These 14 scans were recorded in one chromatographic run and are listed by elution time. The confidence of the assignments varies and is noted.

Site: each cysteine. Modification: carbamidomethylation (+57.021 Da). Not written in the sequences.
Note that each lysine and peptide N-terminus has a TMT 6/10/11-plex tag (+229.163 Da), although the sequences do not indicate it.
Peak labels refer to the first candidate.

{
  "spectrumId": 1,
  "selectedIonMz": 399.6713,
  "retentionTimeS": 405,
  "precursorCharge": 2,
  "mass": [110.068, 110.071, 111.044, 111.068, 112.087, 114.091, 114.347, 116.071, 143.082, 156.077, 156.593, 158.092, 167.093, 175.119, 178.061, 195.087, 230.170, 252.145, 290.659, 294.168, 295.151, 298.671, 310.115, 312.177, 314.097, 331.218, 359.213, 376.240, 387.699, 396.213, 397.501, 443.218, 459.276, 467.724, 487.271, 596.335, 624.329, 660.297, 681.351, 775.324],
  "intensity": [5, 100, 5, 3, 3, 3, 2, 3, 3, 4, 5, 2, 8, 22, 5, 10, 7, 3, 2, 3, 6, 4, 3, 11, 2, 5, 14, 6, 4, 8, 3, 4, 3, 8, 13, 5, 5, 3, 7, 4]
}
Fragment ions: none
Rank 1: no peptide assigned
Precursor neutral mass: 797.328 Da

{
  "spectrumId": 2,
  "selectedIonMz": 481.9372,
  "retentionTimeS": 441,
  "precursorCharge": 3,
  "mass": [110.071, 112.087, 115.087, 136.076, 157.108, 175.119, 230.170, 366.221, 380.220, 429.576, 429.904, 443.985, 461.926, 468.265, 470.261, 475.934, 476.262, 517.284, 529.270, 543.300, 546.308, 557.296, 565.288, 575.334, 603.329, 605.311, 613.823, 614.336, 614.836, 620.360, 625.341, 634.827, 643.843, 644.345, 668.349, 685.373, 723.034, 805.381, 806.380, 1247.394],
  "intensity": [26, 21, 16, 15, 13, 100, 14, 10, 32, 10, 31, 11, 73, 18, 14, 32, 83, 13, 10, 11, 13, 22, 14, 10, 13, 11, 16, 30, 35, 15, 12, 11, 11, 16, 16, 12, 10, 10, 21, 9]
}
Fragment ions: y1 175.119 | y4 517.284 | y6 685.373 | b4 546.308 | b5 603.329 | b6²⁺ 380.220 | b10²⁺ 557.296 | y1-H2O 157.108 | y6-NH3 668.349 | a5 575.334 | parent-H2O³⁺ 475.934 | parent-NH3³⁺ 476.262 | R-NH3 immonium 112.087 | tag ion 230.170
Rank 1: GATSGRPAGERR
Confidence in the match: 85%
PTMs: only the fixed ones; Precursor neutral mass: 1442.790 Da

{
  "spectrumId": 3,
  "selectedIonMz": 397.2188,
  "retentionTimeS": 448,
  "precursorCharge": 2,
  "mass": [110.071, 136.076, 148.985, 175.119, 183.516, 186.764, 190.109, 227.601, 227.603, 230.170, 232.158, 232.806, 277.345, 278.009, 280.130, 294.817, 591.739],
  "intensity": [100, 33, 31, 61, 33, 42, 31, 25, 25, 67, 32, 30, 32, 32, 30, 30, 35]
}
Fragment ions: none
Rank 1: unidentified
Precursor neutral mass: 792.423 Da

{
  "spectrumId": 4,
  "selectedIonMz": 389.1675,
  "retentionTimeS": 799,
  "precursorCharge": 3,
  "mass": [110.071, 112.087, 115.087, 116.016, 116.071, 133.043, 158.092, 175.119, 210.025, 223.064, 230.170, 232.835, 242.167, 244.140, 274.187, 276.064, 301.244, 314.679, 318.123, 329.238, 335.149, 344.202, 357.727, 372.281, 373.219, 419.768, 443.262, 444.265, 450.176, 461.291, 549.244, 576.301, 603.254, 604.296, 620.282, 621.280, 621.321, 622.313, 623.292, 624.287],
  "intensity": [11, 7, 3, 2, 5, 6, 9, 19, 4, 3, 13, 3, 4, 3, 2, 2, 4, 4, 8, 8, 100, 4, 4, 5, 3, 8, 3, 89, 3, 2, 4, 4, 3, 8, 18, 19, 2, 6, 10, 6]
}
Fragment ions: none
Rank 1: no reliable match
Precursor neutral mass: 1164.481 Da

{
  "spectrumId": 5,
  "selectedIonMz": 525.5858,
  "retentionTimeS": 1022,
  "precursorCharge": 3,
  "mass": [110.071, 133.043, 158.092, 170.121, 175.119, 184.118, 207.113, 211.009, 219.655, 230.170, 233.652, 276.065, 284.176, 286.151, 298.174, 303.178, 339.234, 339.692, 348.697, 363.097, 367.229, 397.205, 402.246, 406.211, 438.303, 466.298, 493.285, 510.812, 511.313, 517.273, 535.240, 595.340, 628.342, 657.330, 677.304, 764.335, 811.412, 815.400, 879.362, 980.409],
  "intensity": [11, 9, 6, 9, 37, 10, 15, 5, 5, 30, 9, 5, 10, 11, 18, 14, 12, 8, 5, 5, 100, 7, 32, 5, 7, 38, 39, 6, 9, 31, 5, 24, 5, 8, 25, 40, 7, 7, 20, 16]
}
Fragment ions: y1 175.119 | y6 677.304 | y1-NH3 158.092 | a3 517.273 | C(cam) immonium 133.043 | tag ion 230.170
Rank 1: DEAAAGGPTSGPCR
Confidence in the match: 55%
Precursor neutral mass: 1573.736 Da

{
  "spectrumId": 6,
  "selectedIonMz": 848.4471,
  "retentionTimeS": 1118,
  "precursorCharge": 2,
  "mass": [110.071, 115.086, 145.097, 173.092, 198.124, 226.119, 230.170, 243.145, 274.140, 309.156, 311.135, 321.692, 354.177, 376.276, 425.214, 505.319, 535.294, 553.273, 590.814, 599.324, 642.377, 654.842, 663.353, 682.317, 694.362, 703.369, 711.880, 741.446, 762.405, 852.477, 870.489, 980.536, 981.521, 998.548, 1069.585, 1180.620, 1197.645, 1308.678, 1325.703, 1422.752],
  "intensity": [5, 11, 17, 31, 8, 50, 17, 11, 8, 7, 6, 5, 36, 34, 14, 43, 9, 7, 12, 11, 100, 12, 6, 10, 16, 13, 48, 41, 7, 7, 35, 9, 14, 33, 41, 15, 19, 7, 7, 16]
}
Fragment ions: none
Rank 1: none found
Precursor neutral mass: 1694.880 Da

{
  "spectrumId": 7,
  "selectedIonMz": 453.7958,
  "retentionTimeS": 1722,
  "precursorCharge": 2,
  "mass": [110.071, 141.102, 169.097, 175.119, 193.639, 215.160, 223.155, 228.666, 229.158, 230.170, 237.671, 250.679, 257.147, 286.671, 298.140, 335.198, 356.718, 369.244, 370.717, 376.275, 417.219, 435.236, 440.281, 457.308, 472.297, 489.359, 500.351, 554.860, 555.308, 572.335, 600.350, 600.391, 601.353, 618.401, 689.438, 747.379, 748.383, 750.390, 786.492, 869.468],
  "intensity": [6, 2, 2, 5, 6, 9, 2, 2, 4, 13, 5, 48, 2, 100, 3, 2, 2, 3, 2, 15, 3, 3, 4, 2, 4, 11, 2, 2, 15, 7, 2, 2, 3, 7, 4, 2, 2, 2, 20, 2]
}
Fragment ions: none
Rank 1: unassigned
Precursor neutral mass: 905.577 Da

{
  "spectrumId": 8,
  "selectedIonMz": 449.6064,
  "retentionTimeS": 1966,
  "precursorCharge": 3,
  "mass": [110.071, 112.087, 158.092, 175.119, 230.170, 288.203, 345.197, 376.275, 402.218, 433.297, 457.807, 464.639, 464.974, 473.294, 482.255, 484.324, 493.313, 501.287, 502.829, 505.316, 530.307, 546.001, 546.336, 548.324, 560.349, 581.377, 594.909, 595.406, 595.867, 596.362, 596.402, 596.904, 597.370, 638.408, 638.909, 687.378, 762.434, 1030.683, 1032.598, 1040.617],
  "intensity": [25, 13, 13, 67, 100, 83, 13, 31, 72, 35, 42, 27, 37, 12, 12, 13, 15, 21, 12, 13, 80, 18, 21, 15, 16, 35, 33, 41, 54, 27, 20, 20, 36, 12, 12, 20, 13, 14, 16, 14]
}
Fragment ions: y1 175.119 | y2 288.203 | b1 345.197 | b5²⁺ 530.307 | y1-NH3 158.092 | R-NH3 immonium 112.087 | tag ion 230.170
Rank 1: DLEKDIR
Confidence in the match: 40%
Precursor neutral mass: 1345.797 Da

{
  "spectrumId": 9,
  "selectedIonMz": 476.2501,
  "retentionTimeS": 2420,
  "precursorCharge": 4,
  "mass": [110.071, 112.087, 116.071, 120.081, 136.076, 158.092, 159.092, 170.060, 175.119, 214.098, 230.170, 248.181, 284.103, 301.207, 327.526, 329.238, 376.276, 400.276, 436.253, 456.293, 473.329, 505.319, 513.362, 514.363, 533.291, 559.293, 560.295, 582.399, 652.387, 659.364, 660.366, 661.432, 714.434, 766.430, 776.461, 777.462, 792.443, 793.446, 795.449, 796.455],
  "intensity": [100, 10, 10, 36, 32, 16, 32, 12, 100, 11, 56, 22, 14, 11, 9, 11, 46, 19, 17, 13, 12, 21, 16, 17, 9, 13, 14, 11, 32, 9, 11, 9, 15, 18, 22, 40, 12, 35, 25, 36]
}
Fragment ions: none
Rank 1: not identified
Precursor neutral mass: 1900.971 Da

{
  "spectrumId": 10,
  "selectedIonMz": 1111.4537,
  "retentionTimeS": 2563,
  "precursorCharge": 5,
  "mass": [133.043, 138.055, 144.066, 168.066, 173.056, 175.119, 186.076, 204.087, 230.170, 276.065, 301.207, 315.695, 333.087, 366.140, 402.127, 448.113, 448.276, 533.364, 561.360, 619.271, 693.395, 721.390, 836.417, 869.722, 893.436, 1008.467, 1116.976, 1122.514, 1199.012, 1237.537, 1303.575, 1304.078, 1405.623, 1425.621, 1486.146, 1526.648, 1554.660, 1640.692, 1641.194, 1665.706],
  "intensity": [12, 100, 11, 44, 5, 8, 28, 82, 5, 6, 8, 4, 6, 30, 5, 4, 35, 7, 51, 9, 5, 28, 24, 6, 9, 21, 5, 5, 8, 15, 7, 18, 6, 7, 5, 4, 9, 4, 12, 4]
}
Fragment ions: none
Rank 1: none found
Precursor neutral mass: 5552.232 Da

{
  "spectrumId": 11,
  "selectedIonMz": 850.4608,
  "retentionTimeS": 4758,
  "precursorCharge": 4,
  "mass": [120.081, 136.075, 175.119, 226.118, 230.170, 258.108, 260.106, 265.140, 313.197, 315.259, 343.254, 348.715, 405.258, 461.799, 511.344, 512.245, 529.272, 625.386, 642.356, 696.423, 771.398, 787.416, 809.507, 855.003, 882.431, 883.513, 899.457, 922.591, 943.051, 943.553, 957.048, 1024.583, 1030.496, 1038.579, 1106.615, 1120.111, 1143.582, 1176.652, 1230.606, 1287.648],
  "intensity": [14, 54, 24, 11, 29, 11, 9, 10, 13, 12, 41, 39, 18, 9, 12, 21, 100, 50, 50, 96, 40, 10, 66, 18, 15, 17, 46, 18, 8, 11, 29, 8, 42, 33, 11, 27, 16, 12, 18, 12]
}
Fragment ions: none
Rank 1: unknown
Precursor neutral mass: 3397.814 Da

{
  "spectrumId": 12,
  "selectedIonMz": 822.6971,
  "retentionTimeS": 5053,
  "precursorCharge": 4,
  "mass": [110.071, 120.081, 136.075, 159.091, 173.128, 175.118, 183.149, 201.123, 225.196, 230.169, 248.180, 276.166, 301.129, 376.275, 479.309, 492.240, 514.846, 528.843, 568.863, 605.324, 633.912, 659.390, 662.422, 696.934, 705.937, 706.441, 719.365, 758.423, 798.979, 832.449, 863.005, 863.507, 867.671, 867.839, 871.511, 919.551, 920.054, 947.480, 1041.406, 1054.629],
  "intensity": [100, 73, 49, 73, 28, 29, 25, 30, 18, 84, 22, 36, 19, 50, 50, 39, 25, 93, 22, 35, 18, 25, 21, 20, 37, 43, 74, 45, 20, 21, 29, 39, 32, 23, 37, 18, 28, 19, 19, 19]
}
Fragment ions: none
Rank 1: unknown
Precursor neutral mass: 3286.759 Da

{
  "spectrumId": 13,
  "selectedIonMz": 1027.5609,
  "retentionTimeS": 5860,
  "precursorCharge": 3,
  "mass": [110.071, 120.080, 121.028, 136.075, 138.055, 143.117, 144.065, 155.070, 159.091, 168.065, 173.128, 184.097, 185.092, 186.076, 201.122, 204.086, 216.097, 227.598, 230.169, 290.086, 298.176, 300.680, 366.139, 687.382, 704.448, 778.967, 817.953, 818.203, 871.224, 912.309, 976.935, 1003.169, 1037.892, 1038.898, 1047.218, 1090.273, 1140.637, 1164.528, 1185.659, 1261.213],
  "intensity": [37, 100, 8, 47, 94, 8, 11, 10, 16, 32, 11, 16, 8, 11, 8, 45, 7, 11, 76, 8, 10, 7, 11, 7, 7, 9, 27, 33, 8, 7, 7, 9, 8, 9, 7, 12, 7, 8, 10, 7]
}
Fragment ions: none
Rank 1: unassigned
Precursor neutral mass: 3079.661 Da

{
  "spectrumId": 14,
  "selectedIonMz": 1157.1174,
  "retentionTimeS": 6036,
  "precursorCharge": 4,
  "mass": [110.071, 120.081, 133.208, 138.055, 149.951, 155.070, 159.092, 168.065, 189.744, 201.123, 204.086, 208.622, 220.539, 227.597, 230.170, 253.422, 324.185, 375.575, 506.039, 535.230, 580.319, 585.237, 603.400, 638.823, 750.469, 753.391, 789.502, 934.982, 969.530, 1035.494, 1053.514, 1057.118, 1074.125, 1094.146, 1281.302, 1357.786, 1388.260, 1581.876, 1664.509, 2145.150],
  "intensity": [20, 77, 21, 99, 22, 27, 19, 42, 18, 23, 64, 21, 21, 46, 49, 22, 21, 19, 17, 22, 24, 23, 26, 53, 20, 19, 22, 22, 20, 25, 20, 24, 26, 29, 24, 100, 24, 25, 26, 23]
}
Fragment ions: none
Rank 1: unidentified
Precursor neutral mass: 4624.440 Da

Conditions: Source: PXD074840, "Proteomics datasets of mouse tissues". Sample source (organism): Mus musculus. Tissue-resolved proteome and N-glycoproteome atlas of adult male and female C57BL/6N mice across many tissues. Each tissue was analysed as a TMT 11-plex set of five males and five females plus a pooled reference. Recorded for this sample: strain: C57BL/6N; sex: male and female mixed in TMT set. Proteolysis was carried out with trypsin. Setup: Orbitrap Exploris 240, HCD.